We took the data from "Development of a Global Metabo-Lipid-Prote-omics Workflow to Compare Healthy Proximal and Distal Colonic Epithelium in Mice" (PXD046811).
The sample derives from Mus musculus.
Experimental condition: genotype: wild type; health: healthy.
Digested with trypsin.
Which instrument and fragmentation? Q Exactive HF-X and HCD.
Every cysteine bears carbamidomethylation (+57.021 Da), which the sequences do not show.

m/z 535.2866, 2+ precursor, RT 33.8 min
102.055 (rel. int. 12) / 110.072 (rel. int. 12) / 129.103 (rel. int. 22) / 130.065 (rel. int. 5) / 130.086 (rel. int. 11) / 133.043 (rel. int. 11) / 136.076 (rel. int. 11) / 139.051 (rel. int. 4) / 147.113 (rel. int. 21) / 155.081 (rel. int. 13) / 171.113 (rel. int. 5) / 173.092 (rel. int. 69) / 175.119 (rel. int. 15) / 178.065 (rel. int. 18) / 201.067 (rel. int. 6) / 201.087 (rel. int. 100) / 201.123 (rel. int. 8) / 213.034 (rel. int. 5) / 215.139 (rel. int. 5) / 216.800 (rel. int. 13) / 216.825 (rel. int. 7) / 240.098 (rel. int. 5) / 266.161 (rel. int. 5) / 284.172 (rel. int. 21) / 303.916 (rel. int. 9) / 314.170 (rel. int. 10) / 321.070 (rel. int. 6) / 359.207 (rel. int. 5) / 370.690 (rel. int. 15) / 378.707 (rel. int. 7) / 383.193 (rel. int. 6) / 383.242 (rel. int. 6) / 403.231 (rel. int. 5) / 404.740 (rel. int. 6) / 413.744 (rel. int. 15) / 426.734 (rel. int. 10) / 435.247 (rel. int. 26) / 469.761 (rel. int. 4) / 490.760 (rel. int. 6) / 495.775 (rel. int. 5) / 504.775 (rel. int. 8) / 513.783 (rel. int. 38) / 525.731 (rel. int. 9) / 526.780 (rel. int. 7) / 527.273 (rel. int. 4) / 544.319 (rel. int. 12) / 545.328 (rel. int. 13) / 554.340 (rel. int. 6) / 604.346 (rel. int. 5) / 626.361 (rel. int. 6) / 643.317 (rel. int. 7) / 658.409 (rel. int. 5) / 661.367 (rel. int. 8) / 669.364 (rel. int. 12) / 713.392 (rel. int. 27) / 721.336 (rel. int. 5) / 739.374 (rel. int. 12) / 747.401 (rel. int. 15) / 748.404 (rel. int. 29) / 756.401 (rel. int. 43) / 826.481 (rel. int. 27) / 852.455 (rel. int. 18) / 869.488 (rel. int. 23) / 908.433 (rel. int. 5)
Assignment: AELSDK[Carbamyl]VHK
Posterior probability: 0.90
Elemental formula: C45H76N14O16 | Error: +2.1 ppm | Share of listed intensity explained: 53% | Bonds covered: 7 of 8 | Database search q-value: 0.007 | Protein match: Myosin-11 (Myh11, O08638) | Species: Mus musculus | Measured neutral mass: 1068.559 Da | Order taken from the database: A1-E2
Annotation: 102.055 immonium E, 110.072 immonium H, 129.103 y1-H2O, 130.086 y1-NH3, 147.113 y1, 173.092 a2, 201.087 b2, 201.123 int. LS, 266.161 y2-H2O, 284.172 y2, 314.170 b3, 378.707 y6^2, 383.193 b4-H2O, 383.242 y3, 426.734 y7-NH3^2, 435.247 y7^2, 490.760 y8-H2O^2, 526.780 parent-NH3^2, 554.340 y4, 669.364 y5, 739.374 y6-NH3, 756.401 y6, 852.455 y7-NH3, 869.488 y7